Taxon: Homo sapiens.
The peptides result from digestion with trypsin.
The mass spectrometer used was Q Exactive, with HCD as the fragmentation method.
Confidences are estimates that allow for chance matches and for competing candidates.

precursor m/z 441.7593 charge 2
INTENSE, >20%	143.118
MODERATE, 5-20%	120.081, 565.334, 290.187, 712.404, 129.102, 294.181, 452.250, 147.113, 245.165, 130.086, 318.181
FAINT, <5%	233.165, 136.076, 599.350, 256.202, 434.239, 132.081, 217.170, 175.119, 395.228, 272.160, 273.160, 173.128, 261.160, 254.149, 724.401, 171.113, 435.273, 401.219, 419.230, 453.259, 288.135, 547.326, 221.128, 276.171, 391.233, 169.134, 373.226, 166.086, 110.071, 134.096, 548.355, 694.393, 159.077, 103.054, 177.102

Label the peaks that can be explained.
imm F (120.081) | y1-H2O (129.102) | y1-NH3 (130.086) | a1 (143.118) | y1 (147.113) | GT internal (159.077) | b1 (171.113) | FI-CO internal (233.165) | IGT-H2O internal (254.149) | FI internal (261.160) | IGT internal (272.160) | y2-H2O (276.171) | a2 (290.187) | y2 (294.181) | b2 (318.181) | y3 (395.228) | FIGT internal (419.230) | y4-H2O (434.239) | y4 (452.250) | y5-H2O (547.326) | y5 (565.334) | y6-H2O (694.393) | y6 (712.404)

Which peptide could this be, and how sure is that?
(+57.02)-IFIGTFK
Est. probability: 0.85
Other contenders: n/a

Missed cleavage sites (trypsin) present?
Missed cleavages: none.